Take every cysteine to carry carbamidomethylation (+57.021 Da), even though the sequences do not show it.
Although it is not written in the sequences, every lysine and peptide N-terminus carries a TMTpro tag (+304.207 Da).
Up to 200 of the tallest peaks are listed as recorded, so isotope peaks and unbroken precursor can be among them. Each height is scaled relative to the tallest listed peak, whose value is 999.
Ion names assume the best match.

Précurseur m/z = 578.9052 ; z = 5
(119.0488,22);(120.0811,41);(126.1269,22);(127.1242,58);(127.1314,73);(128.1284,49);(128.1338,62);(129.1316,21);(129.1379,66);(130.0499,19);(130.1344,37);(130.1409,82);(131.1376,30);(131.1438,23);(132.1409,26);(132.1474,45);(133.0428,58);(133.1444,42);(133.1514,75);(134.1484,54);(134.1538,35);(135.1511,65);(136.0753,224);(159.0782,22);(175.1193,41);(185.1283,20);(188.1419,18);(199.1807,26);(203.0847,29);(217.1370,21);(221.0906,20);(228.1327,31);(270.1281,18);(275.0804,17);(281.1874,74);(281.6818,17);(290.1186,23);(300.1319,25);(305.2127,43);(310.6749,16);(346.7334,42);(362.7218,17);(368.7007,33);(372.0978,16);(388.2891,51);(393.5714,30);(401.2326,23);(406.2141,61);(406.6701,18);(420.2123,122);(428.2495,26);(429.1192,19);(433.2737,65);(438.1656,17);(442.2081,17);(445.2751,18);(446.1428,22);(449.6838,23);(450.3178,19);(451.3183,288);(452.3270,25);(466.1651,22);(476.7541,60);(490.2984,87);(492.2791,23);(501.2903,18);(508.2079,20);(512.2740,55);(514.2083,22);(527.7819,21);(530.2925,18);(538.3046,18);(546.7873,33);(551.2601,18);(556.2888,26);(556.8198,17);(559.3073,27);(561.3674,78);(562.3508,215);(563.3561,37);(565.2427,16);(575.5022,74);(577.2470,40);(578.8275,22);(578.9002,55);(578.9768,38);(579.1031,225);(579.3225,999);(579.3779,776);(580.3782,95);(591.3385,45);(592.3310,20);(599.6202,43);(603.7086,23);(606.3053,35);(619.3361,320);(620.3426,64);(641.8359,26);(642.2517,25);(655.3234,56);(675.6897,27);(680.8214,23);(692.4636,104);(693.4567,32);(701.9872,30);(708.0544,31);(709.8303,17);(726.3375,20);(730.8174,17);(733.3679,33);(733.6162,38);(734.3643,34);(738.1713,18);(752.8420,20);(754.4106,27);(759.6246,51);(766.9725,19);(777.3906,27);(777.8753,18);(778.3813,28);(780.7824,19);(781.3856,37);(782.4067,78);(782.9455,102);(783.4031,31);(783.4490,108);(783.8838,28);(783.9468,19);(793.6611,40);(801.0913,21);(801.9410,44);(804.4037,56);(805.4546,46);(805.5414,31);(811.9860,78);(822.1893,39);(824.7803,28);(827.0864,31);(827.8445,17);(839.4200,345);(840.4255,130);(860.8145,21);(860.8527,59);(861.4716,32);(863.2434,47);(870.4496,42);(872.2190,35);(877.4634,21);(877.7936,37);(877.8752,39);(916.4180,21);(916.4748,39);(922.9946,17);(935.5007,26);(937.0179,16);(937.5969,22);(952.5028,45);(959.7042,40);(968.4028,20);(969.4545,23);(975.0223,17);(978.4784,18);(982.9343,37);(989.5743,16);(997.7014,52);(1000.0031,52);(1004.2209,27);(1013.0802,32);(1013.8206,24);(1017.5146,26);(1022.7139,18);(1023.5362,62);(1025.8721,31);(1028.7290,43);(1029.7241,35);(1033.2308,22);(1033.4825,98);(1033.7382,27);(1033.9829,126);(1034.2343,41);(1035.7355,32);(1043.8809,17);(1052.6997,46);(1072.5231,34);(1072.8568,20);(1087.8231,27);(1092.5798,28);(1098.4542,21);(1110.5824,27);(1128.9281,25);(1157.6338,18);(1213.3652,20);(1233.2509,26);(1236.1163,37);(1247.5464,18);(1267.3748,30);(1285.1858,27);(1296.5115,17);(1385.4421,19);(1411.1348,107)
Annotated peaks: 126.13 (reporter) | 127.12 (reporter) | 127.13 (reporter) | 128.13 (reporter) | 128.13 (reporter) | 129.13 (reporter) | 129.14 (reporter) | 130.13 (reporter) | 130.14 (reporter) | 131.14 (reporter) | 131.14 (reporter) | 132.14 (reporter) | 132.15 (reporter) | 133.04 (imm. C(cam)) | 133.14 (reporter) | 133.15 (reporter) | 134.15 (reporter) | 134.15 (reporter) | 135.15 (reporter) | 136.08 (imm. Y) | 281.68 (y2-NH3++) | 290.12 (int SAM) | 305.21 (whole tag) | 346.73 (y3++) | 433.27 (b1) | 451.32 (y1) | 490.30 (b2) | 561.37 (y2-H2O) | 562.35 (y2-NH3) | 563.36 (y2-NH3 iso1) | 575.50 (prec-NH3^5) | 591.34 (a3) | 619.34 (b3) | 620.34 (b3 iso1) | 692.46 (y3) | 754.41 (y13++) | 782.41 (b4) | 783.40 (b4 iso1) | 805.54 (y4) | 839.42 (b5) | 840.43 (b5 iso1) | 952.50 (b6) | 1023.54 (b7) | 1092.58 (b8-H2O) | 1110.58 (b8)
Peptide call: QGEYGLASICNGGGGASAMLIQK
How sure: confident
Runners-up: n/a
Mods: only the fixed ones
Chemical formula: C111[13C]14H206N30[15N]4O39S2
Mass error: -2.7 ppm
Intensity explained: 33%
Bonds covered: 12 of 22
Measured neutral mass: 2889.490 Da
Order not fixed by the main ion series: I9-C10, N11-M19, I21-Q22

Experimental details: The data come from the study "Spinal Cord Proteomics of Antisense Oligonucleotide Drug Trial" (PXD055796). The sample material stems from Homo sapiens. Conditions of this sample: run type: fraction series; material: spinal cord tissue; extract: high-pH reversed-phase peptide fraction; fraction: 05. Digested with trypsin. Run on Orbitrap Astral, fragmented with HCD.